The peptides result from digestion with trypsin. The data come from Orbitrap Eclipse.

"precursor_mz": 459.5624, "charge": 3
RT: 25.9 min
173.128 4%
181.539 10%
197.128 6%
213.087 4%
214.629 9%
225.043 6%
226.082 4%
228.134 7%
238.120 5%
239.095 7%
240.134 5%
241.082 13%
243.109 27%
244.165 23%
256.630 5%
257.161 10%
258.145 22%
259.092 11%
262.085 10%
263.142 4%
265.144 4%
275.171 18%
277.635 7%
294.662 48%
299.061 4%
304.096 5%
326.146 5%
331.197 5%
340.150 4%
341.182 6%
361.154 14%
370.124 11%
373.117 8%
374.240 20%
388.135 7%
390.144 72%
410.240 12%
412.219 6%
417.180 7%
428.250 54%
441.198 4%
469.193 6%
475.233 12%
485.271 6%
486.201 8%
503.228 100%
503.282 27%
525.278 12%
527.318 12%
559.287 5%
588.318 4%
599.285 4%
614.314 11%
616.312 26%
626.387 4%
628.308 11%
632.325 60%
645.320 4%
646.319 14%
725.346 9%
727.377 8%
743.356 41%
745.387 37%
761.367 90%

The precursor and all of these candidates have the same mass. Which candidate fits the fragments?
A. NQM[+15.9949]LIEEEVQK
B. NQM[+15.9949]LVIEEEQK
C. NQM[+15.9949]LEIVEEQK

Answer: A
Matched b and y ions per candidate: 9 for A, 4 for B and 5 for C.

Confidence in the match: 99%
Explained peaks: 226.08 is b2-NH3, 228.13 is int VQ, 241.08 is int EE-H2O, 243.11 is b2, 257.16 is y2-H2O, 258.15 is y2-NH3, 259.09 is int EE, 275.17 is y2, 326.15 is b3-CH4SO, 370.12 is int EEE-H2O, 373.12 is b3-NH3, 374.24 is y3, 388.14 is int EEE, 390.14 is b3, 475.23 is a4, 485.27 is y4-H2O, 486.20 is b4-NH3, 503.23 is b4, 503.28 is y4, 588.32 is a5, 599.29 is b5-NH3, 614.31 is y5-H2O, 616.31 is b5, 632.33 is y5, 743.36 is y6-H2O, 761.37 is y6